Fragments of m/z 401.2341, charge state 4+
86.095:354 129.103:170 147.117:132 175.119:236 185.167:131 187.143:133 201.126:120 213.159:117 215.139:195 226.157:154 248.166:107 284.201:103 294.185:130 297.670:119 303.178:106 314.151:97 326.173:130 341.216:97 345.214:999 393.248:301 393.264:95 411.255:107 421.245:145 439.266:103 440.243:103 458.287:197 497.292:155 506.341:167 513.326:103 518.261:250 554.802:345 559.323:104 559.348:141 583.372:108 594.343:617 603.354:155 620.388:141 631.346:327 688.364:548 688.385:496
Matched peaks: y1 +R (175.119); y2 +Q (303.178); y4 +PP (497.292); y5 +P (594.343); y5++ (297.670); y10++ (554.802); y12+++ +PI (440.243); b2 +IV (213.159); b3 +A (284.201); a2 (185.167); imm. L/I (86.095)
Suggested sequence: IVAPISDSPKPPPQR - near certain
Modified residues: none | Calculated mass: 1600.8937 Da | Precursor error: +8.5 ppm | Intensity explained: 29% | Cleavages seen: 7 of 14 | Organism: Homo sapiens | Order not shown by the fragments: I1-V2, P4-I5, S6-K10

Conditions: The sample comes from Homo sapiens. The digestion used trypsin. Tandem mass spectra were obtained on TripleTOF 5600.